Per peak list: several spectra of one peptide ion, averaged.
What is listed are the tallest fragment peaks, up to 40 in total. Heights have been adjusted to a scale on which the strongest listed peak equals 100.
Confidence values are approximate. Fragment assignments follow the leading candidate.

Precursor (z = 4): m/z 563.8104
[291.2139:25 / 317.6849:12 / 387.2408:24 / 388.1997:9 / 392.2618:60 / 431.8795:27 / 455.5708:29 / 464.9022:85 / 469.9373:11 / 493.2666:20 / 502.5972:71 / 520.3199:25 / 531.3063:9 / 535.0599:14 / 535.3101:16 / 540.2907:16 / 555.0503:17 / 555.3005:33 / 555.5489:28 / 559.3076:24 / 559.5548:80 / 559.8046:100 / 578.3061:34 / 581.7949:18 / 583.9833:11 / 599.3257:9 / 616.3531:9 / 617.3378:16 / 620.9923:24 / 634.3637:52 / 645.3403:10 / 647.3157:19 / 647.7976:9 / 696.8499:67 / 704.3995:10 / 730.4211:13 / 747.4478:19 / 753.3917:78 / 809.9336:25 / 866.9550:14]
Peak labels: 291.2139 y1 +K[iTRAQ4plex] | 392.2618 y2 +T | 520.3199 y3 +Q | 634.3637 y4 +N | 317.6849 y4^2 | 747.4478 y5 +L | 581.7949 b8^2 | 388.1997 b8^3 | 647.3157 b9^2 +M | 431.8795 b9^3 | 696.8499 b10^2 +V | 464.9022 b10^3 | 753.3917 b11^2 +I | 502.5972 b11^3 | 809.9336 b12^2 +L | 540.2907 b12^3 | 866.9550 b13^2 +N | 578.3061 b13^3 | 620.9923 b14^3 +Q | 616.3531 y4-H2O | 617.3378 y4-NH3 | 730.4211 y5-NH3 | 387.2408 b5-H3PO4^2 | 704.3995 b11-H3PO4^2 | 559.3076 parent-H2O^4 | 559.5548 parent-NH3^4 | 559.8046 parent-NH3^4 iso1
Possible sequences: {"[iTRAQ4plex]-ISSK[iTRAQ4plex]S[Phospho]PGHMVILNQTK[iTRAQ4plex]": 0.65, "[iTRAQ4plex]-ISS[Phospho]K[iTRAQ4plex]SPGHMVILNQTK[iTRAQ4plex]": 0.15, "[iTRAQ4plex]-IS[Phospho]SK[iTRAQ4plex]SPGHMVILNQTK[iTRAQ4plex]": 0.15}
Taxon: Mus musculus

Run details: Organism of origin: Mus musculus. For these spectra the fragmentation method was HCD.